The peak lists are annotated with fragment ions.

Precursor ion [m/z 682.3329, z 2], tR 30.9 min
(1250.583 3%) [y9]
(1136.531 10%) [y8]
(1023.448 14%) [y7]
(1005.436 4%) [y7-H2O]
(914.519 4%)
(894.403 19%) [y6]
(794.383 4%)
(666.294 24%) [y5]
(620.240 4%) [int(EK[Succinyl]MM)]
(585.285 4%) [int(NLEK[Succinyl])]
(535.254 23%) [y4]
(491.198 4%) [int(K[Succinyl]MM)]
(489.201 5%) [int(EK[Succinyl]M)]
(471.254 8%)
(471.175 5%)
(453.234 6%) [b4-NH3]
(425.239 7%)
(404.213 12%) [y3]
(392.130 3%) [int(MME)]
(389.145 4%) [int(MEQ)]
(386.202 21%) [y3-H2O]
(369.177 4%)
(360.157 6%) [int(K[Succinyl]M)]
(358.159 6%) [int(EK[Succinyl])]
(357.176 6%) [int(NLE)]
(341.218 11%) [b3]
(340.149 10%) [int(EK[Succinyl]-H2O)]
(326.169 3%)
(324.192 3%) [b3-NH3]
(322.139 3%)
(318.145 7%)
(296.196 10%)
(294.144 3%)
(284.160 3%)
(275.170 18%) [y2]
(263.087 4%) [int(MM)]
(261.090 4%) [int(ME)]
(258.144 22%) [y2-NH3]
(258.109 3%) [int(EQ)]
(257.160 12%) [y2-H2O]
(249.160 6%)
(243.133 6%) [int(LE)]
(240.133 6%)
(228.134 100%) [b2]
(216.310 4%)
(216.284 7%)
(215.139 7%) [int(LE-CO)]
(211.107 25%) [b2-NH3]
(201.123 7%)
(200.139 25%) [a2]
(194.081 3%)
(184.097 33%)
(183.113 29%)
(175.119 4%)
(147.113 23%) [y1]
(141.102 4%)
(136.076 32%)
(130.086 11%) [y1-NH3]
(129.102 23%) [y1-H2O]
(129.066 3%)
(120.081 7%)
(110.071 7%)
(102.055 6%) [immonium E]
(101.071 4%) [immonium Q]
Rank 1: LNLEK[Succinyl]MMEQK
Probability correct: 99%
Other possibilities: none
Chemical formula: C57H98N14O20S2 | Share of listed intensity explained: 70% | Bonds covered: 9 of 9 | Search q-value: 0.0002 | Observed mass: 1362.651 Da | Order not fixed by the main ion series: none

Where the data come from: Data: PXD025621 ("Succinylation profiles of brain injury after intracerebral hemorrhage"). This sample is of Mus musculus origin. Brain tissue lysed in urea buffer with nicotinamide and trichostatin A, trypsin-digested, succinyllysine peptides enriched with antibody beads, C18 ZipTip desalting; EASY-nLC 1200 reverse-phase gradient, Q Exactive HF(-X) data-dependent HCD, label-free quantification. Sample conditions: strain: C57BL/6; material: brain tissue; treatment: sham (saline injection); time: 3 days after surgery; extract: succinyllysine-enriched peptides. The proteins underwent trypsin digestion. Which instrument and fragmentation? Q Exactive HF and HCD.